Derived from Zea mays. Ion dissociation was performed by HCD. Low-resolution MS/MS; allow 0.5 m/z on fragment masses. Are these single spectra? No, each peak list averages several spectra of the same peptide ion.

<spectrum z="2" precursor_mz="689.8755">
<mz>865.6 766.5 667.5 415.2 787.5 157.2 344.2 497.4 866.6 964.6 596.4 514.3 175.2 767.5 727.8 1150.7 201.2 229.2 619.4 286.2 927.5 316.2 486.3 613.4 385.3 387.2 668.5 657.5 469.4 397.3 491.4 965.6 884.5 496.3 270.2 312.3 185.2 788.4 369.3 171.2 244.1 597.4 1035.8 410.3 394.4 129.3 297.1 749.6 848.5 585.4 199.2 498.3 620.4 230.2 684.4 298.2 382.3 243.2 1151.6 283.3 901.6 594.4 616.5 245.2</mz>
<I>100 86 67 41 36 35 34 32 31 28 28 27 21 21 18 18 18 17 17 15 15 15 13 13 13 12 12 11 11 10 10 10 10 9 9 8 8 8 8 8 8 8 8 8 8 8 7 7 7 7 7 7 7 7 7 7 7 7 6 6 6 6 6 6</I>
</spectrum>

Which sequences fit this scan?
VEDAVVVAVGQHR
Conf.: firm

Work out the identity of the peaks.
y1 = 175.2, y2 = 312.3, y4 = 497.4, y5 = 596.4, y6 = 667.5, y7 = 766.5, y8 = 865.6, y9 = 964.6, y10 = 1035.8, y11 = 1150.7, b2 = 229.2, b3 = 344.2, b4 = 415.2, b5 = 514.3, b6 = 613.4, y1-H2O = 157.2, y7-NH3 = 749.6, y8-NH3 = 848.5, b4-H2O = 397.3, b5-H2O = 496.3, a2 = 201.2, a3 = 316.2, a4 = 387.2, a5 = 486.3, a6 = 585.4, a7 = 684.4, y4 isotope = 498.3, y5 isotope = 597.4, y6 isotope = 668.5, y7 isotope = 767.5, y8 isotope = 866.6, y9 isotope = 965.6, y11 isotope = 1151.6

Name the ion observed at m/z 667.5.
That peak, m/z 667.5, is y6: the last 6 residues (AVGQHR), charge 1+.